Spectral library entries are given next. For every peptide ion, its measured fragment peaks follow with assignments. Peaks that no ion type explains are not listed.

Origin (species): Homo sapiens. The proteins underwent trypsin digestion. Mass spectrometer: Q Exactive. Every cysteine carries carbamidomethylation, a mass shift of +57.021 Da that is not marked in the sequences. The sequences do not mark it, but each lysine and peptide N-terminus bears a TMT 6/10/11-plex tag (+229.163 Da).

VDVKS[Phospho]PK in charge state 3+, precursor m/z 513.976
230.170 | 100 [tag ion]
301.243 | 14 [a1]
329.238 | 11 [b1]
376.275 | 17 [y1]
444.265 | 47 [b2]
450.308 | 4 [y4-98^2]
450.799 | 9 [b4^2]
473.328 | 49 [y2]
481.316 | 23 [prec-98^3]
485.310 | 24 [b5-98^2]
499.841 | 10 [y5-98^2]
542.350 | 12 [y3-98]
543.333 | 10 [b3]
557.354 | 4 [y6-98^2]
Probability correct: 99%

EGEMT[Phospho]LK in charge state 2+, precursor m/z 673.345
230.170 | 100 [tag ion]
331.216 | 13 [a1]
359.211 | 13 [b1]
376.275 | 32 [y1]
416.234 | 9 [b2]
489.358 | 14 [y2]
517.279 | 12 [a3]
545.275 | 23 [b3]
572.397 | 9 [y3-98]
624.356 | 39 [prec-98^2]
703.434 | 6 [y4-98]
759.352 | 15 [b5-98]
872.443 | 5 [b6-98]
889.497 | 9 [y6-98]
Probability correct: 99%

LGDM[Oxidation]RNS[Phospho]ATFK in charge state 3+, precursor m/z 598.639
112.087 | 6 [immonium R-17]
120.081 | 5 [immonium F]
230.170 | 100 [tag ion]
315.259 | 11 [a1]
343.254 | 10 [b1]
376.275 | 36 [y1]
400.275 | 9 [b2]
487.306 | 13 [a3]
515.300 | 65 [b3]
523.343 | 24 [y2]
624.391 | 17 [y3]
695.427 | 15 [y4]
764.448 | 10 [y5-98]
878.493 | 5 [y6-98]
Probability correct: 99%

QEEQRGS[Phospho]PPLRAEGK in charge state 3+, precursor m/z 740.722
230.170 | 100 [tag ion]
330.233 | 14 [a1]
358.228 | 23 [b1]
376.275 | 14 [y1]
433.296 | 28 [y2]
459.276 | 6 [a2]
487.270 | 19 [b2]
513.761 | 16 [b7-98^2]
540.324 | 9 [y8-17^2]
544.330 | 6 [y3-18]
548.836 | 51 [y8^2]
562.340 | 10 [y3]
588.318 | 8 [a3]
611.858 | 7 [y10-98^2]
616.313 | 20 [b3]
633.378 | 22 [y4]
708.063 | 25 [prec-98^3]
744.371 | 9 [b4]
772.452 | 5 [y5-17]
858.449 | 8 [y13-18^2]
900.469 | 9 [b5]
957.490 | 6 [b6]
1026.513 | 34 [b7-98]
1079.641 | 5 [y8-17]
1096.666 | 14 [y8]
Probability correct: 99%

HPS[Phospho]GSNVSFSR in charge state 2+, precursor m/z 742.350
110.071 | 4 [immonium H]
112.087 | 3 [immonium R-17]
120.081 | 4 [immonium F]
158.092 | 3 [y1-17]
175.119 | 10 [y1]
230.170 | 100 [tag ion]
245.124 | 5 [y2-17]
262.151 | 3 [y2]
339.234 | 30 [a1]
367.229 | 34 [b1]
392.192 | 3 [y3-17]
396.203 | 3 [b6-98^2]
479.224 | 3 [y4-17]
496.250 | 4 [y4]
533.302 | 2 [b3-98]
595.320 | 2 [y5]
693.360 | 5 [prec-98^2]
791.399 | 3 [b6-98]
853.415 | 5 [y8]
922.438 | 4 [y9-98]
1019.489 | 43 [y10-98]
Probability correct: 98%